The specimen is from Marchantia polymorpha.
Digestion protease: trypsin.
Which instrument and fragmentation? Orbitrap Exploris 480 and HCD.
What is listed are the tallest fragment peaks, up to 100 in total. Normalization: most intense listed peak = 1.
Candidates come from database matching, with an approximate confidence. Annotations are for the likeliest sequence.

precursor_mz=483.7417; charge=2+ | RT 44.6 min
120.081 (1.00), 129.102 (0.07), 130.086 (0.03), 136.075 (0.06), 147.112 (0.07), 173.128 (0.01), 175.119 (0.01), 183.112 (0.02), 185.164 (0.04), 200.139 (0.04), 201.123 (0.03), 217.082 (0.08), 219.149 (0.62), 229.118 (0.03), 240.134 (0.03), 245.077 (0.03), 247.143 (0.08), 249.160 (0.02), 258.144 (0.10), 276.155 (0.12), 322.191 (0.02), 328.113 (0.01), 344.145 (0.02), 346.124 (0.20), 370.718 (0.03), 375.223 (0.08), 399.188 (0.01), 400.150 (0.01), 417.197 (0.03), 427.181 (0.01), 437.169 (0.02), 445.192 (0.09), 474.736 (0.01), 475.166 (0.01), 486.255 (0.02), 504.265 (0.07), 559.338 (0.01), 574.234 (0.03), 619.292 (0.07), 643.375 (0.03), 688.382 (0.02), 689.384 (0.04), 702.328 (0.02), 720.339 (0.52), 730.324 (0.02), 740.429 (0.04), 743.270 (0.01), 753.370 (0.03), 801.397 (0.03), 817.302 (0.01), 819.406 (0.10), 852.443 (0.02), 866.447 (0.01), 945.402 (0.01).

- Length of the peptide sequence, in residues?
  8 residues long.

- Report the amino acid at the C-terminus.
  K, lysine.

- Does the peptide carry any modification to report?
  No reportable modification.

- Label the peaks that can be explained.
  147.112 = y1 +K; 276.155 = y2 +E; 375.223 = y3 +V; 504.265 = y4 +E; 619.292 = y5 +D; 720.339 = y6 +T; 819.406 = y7 +V; 247.143 = b2 +FV; 129.102 = y1-H2O; 130.086 = y1-NH3; 258.144 = y2-H2O; 486.255 = y4-H2O; 702.328 = y6-H2O; 801.397 = y7-H2O; 219.149 = a2; 474.736 = precursor-H2O 2+; 173.128 = internal-VT-CO; 183.112 = internal-VT-H2O; 201.123 = internal-VT; 217.082 = internal-TD; 229.118 = internal-EV; 245.077 = internal-DE; 328.113 = internal-TDE-H2O; 344.145 = internal-DEV; 346.124 = internal-TDE; 445.192 = internal-VTDE; 120.081 = imm(F)

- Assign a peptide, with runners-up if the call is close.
    FVTDEVEK	0.99

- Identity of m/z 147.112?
  m/z 147.112 corresponds to y1, i.e. the last residue (K), charge 1+.

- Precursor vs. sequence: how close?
  A theoretical m/z of 483.7426 puts the error at -1.8 ppm.